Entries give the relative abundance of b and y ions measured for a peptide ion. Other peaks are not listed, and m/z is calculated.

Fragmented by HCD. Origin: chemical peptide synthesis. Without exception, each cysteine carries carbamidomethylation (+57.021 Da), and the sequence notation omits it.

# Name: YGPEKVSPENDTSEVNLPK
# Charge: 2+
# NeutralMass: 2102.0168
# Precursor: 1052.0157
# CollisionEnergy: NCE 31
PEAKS
mass 147.113 i 49 ann y1 | mass 244.166 i 999 ann y2 | mass 318.145 i 49 ann b3
mass 357.250 i 156 ann y3 | mass 447.187 i 231 ann b4 | mass 471.293 i 194 ann y4
mass 570.361 i 120 ann y5 | mass 575.282 i 242 ann b5 | mass 659.302 i 85 ann b12++
mass 674.351 i 797 ann b6 | mass 699.404 i 28 ann y6 | mass 761.383 i 571 ann b7
mass 767.339 i 126 ann b14++ | mass 786.436 i 49 ann y7 | mass 816.873 i 36 ann b15++
mass 828.926 i 168 ann y15++ | mass 873.894 i 112 ann b16++ | mass 887.483 i 111 ann y8
mass 930.437 i 141 ann b17++ | mass 941.973 i 217 ann y17++ | mass 970.484 i 150 ann y18++
mass 987.478 i 95 ann b9 | mass 1002.510 i 46 ann y9 | mass 1116.553 i 79 ann y10
mass 1216.548 i 89 ann b11 | mass 1342.649 i 712 ann y12 | mass 1429.681 i 899 ann y13
mass 1528.749 i 353 ann y14 | mass 1533.670 i 41 ann b14 | mass 1632.739 i 85 ann b15
mass 1656.844 i 52 ann y15 | mass 1859.866 i 199 ann b17

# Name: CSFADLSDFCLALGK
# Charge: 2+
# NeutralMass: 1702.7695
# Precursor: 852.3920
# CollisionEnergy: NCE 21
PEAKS
mass 147.113 i 63 ann y1 | mass 204.134 i 459 ann y2 | mass 248.070 i 286 ann b2
mass 317.218 i 244 ann y3 | mass 388.255 i 236 ann y4 | mass 395.138 i 385 ann b3
mass 466.175 i 270 ann b4 | mass 501.340 i 65 ann y5 | mass 581.202 i 350 ann b5
mass 661.370 i 157 ann y6 | mass 694.286 i 368 ann b6 | mass 728.861 i 176 ann y13++
mass 781.319 i 151 ann b7 | mass 808.439 i 237 ann y7 | mass 923.466 i 452 ann y8
mass 1010.498 i 999 ann y9 | mass 1043.414 i 56 ann b9 | mass 1123.582 i 439 ann y10
mass 1238.609 i 583 ann y11 | mass 1309.646 i 330 ann y12 | mass 1316.529 i 75 ann b11
mass 1387.566 i 74 ann b12 | mass 1456.714 i 81 ann y13 | mass 1500.650 i 84 ann b13

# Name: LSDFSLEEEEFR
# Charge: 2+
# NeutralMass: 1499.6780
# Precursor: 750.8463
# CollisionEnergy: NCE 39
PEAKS
mass 175.119 i 999 ann y1 | mass 201.123 i 384 ann b2 | mass 316.150 i 158 ann b3
mass 322.187 i 270 ann y2 | mass 451.230 i 83 ann y3 | mass 580.273 i 133 ann y4
mass 709.315 i 210 ann y5 | mass 838.358 i 185 ann y6 | mass 951.442 i 182 ann y7
mass 1038.474 i 241 ann y8 | mass 1185.542 i 86 ann y9 | mass 1300.569 i 60 ann y10

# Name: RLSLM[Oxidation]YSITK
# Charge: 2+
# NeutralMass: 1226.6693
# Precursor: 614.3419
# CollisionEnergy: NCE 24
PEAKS
mass 147.113 i 496 ann y1 | mass 248.160 i 999 ann y2 | mass 270.192 i 10 ann b2
mass 309.176 i 26 ann b5++ | mass 361.245 i 116 ann y3 | mass 390.707 i 34 ann b6++
mass 434.223 i 191 ann b7++ | mass 448.277 i 106 ann y4 | mass 470.309 i 47 ann b4
mass 490.765 i 22 ann b8++ | mass 541.289 i 404 ann b9++ | mass 611.340 i 94 ann y5
mass 617.344 i 178 ann b5 | mass 758.375 i 19 ann y6 | mass 780.407 i 136 ann b6
mass 867.439 i 256 ann b7 | mass 958.491 i 14 ann y8 | mass 980.523 i 766 ann b8
mass 1071.575 i 41 ann y9 | mass 1081.571 i 470 ann b9

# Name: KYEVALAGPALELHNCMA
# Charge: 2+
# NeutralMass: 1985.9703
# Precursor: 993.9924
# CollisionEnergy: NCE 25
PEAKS
mass 292.166 i 102 ann b2 | mass 421.208 i 158 ann b3 | mass 495.169 i 122 ann y4
mass 520.277 i 292 ann b4 | mass 591.314 i 314 ann b5 | mass 632.228 i 404 ann y5
mass 704.398 i 602 ann b6 | mass 745.312 i 211 ann y6 | mass 746.912 i 98 ann b14++
mass 775.435 i 999 ann b7 | mass 803.933 i 190 ann b15++ | mass 832.456 i 353 ann b8
mass 874.355 i 177 ann y7 | mass 883.948 i 388 ann b16++ | mass 929.945 i 69 ann y17++
mass 949.469 i 822 ann b17++ | mass 987.439 i 87 ann y8 | mass 1000.546 i 69 ann b10
mass 1155.529 i 375 ann y10 | mass 1212.550 i 749 ann y11 | mass 1242.673 i 103 ann b12
mass 1283.587 i 280 ann y12 | mass 1355.757 i 68 ann b13 | mass 1396.671 i 176 ann y13
mass 1467.708 i 85 ann y14 | mass 1492.816 i 75 ann b14

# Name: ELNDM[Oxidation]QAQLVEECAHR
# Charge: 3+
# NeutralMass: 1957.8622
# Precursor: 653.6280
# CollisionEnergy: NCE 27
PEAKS
mass 175.119 i 242 ann y1 | mass 243.134 i 182 ann b2 | mass 383.215 i 39 ann y3
mass 401.169 i 105 ann y6++ | mass 450.703 i 175 ann y7++ | mass 507.245 i 201 ann y8++
mass 543.246 i 224 ann y4 | mass 571.275 i 176 ann y9++ | mass 606.793 i 547 ann y10++
mass 670.822 i 437 ann y11++ | mass 672.288 i 432 ann y5 | mass 744.340 i 437 ann y12++
mass 801.331 i 999 ann y6 | mass 801.854 i 638 ann y13++ | mass 858.875 i 894 ann y14++
mass 900.399 i 520 ann y7 | mass 946.393 i 46 ann b8 | mass 1013.483 i 286 ann y8
mass 1141.542 i 196 ann y9 | mass 1212.579 i 132 ann y10

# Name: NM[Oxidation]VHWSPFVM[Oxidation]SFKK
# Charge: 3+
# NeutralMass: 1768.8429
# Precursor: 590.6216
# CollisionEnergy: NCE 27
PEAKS
mass 147.113 i 209 ann y1 | mass 262.086 i 468 ann b2 | mass 275.208 i 79 ann y2
mass 328.675 i 125 ann y5++ | mass 342.650 i 54 ann b5++ | mass 361.154 i 121 ann b3
mass 378.210 i 254 ann y6++ | mass 386.166 i 229 ann b6++ | mass 422.276 i 66 ann y3
mass 434.692 i 362 ann b7++ | mass 498.213 i 168 ann b4 | mass 500.270 i 743 ann y8++
mass 508.226 i 184 ann b8++ | mass 509.308 i 354 ann y4 | mass 543.786 i 207 ann y9++
mass 557.761 i 146 ann b9++ | mass 631.278 i 53 ann b10++ | mass 636.826 i 170 ann y10++
mass 656.344 i 803 ann y5 | mass 684.292 i 115 ann b5 | mass 705.355 i 524 ann y11++
mass 754.890 i 590 ann y12++ | mass 755.412 i 999 ann y6 | mass 771.324 i 599 ann b6
mass 828.407 i 133 ann y13++ | mass 902.480 i 217 ann y7 | mass 999.533 i 380 ann y8
mass 1015.445 i 476 ann b8 | mass 1086.565 i 108 ann y9 | mass 1114.514 i 95 ann b9
mass 1272.645 i 57 ann y10

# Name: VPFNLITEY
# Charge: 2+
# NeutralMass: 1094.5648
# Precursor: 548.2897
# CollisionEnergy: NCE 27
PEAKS
mass 182.081 i 999 ann y1 | mass 197.128 i 74 ann b2 | mass 311.124 i 62 ann y2
mass 412.171 i 85 ann y3 | mass 458.240 i 33 ann b4 | mass 571.324 i 248 ann b5
mass 684.408 i 258 ann b6 | mass 785.456 i 131 ann b7

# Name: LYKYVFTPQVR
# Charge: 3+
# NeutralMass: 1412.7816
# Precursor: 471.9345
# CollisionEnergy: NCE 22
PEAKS
mass 175.119 i 15 ann y1 | mass 250.153 i 524 ann y4++ | mass 274.187 i 21 ann y2
mass 277.155 i 39 ann b2 | mass 300.677 i 86 ann y5++ | mass 334.194 i 10 ann b5++
mass 374.211 i 13 ann y6++ | mass 402.246 i 57 ann y3 | mass 405.250 i 9 ann b3
mass 407.729 i 34 ann b6++ | mass 458.252 i 129 ann b7++ | mass 499.299 i 999 ann y4
mass 506.779 i 3 ann b8++ | mass 568.313 i 13 ann b4 | mass 569.324 i 99 ann y9++
mass 600.346 i 137 ann y5 | mass 650.856 i 84 ann y10++ | mass 667.381 i 66 ann b5
mass 747.415 i 37 ann y6 | mass 814.450 i 113 ann b6 | mass 846.483 i 8 ann y7
mass 915.497 i 73 ann b7 | mass 1009.547 i 10 ann y8

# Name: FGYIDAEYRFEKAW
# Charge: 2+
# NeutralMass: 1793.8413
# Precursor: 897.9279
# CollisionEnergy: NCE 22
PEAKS
mass 205.097 i 53 ann y1 | mass 276.134 i 76 ann y2 | mass 368.160 i 240 ann b3
mass 404.229 i 108 ann y3 | mass 481.245 i 49 ann b4 | mass 533.272 i 17 ann y4
mass 558.261 i 3 ann b9++ | mass 564.777 i 2 ann y8++ | mass 596.271 i 97 ann b5
mass 600.296 i 25 ann y9++ | mass 631.796 i 3 ann b10++ | mass 657.809 i 31 ann y10++
mass 667.309 i 21 ann b6 | mass 680.340 i 22 ann y5 | mass 696.317 i 29 ann b11++
mass 714.351 i 94 ann y11++ | mass 760.364 i 233 ann b12++ | mass 795.883 i 999 ann y12++
mass 824.394 i 58 ann y13++ | mass 836.441 i 41 ann y6 | mass 959.415 i 8 ann b8
mass 999.505 i 73 ann y7 | mass 1115.516 i 23 ann b9 | mass 1128.547 i 43 ann y8
mass 1199.584 i 81 ann y9 | mass 1262.584 i 19 ann b10 | mass 1314.611 i 120 ann y10
mass 1391.627 i 90 ann b11 | mass 1427.695 i 32 ann y11 | mass 1519.722 i 30 ann b12

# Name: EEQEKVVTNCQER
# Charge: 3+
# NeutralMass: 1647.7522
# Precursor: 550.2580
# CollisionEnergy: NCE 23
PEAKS
mass 175.119 i 95 ann y1 | mass 259.092 i 190 ann b2 | mass 296.629 i 166 ann y4++
mass 304.162 i 151 ann y2 | mass 353.650 i 340 ann y5++ | mass 372.182 i 30 ann b6++
mass 387.151 i 50 ann b3 | mass 404.174 i 757 ann y6++ | mass 421.716 i 56 ann b7++
mass 432.220 i 371 ann y3 | mass 453.709 i 197 ann y7++ | mass 472.240 i 48 ann b8++
mass 503.243 i 81 ann y8++ | mass 516.194 i 27 ann b4 | mass 529.262 i 36 ann b9++
mass 567.290 i 427 ann y9++ | mass 592.251 i 724 ann y4 | mass 609.277 i 38 ann b10++
mass 631.812 i 648 ann y10++ | mass 644.289 i 31 ann b5 | mass 695.841 i 854 ann y11++
mass 706.294 i 862 ann y5 | mass 743.357 i 149 ann b6 | mass 760.362 i 68 ann y12++
mass 807.341 i 999 ann y6 | mass 842.425 i 99 ann b7 | mass 906.410 i 124 ann y7
mass 943.473 i 33 ann b8 | mass 1005.478 i 26 ann y8

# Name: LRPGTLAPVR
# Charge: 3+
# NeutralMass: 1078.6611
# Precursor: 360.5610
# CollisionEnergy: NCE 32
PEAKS
mass 175.119 i 609 ann y1 | mass 186.124 i 281 ann y3++ | mass 221.642 i 17 ann y4++
mass 263.161 i 26 ann b5++ | mass 270.192 i 143 ann b2 | mass 274.187 i 175 ann y2
mass 319.703 i 19 ann b6++ | mass 355.221 i 24 ann b7++ | mass 371.240 i 999 ann y3
mass 424.267 i 72 ann b4 | mass 442.277 i 372 ann y4 | mass 525.314 i 373 ann b5
mass 555.361 i 70 ann y5 | mass 638.398 i 246 ann b6 | mass 709.436 i 19 ann b7
mass 713.430 i 8 ann y7

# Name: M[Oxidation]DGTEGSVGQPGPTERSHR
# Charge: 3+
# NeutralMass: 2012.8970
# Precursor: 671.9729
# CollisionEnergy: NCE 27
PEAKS
mass 175.119 i 56 ann y1 | mass 263.070 i 195 ann b2 | mass 320.091 i 66 ann b3
mass 421.139 i 85 ann b4 | mass 518.768 i 325 ann y9++ | mass 550.181 i 36 ann b5
mass 582.797 i 36 ann y10++ | mass 611.308 i 367 ann y11++ | mass 660.842 i 171 ann y12++
mass 704.358 i 168 ann y13++ | mass 732.869 i 999 ann y14++ | mass 793.303 i 30 ann b8
mass 797.390 i 646 ann y15++ | mass 847.914 i 255 ann y16++ | mass 876.425 i 470 ann y17++
mass 933.938 i 155 ann y18++

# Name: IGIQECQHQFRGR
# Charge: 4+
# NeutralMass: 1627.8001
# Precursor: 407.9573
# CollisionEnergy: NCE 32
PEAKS
mass 130.085 i 4 ann y3+++ | mass 171.113 i 149 ann b2 | mass 175.119 i 44 ann y1
mass 232.140 i 54 ann y2 | mass 268.159 i 29 ann y4++ | mass 332.188 i 81 ann y5++
mass 363.510 i 26 ann y8+++ | mass 400.717 i 190 ann y6++ | mass 406.525 i 5 ann y9+++
mass 449.211 i 18 ann y10+++ | mass 464.747 i 120 ann y7++ | mass 486.905 i 9 ann y11+++
mass 505.913 i 9 ann y12+++ | mass 535.310 i 19 ann y4 | mass 544.762 i 418 ann y8++
mass 609.283 i 688 ann y9++ | mass 663.369 i 21 ann y5 | mass 673.313 i 999 ann y10++
mass 800.427 i 16 ann y6 | mass 1088.517 i 6 ann y8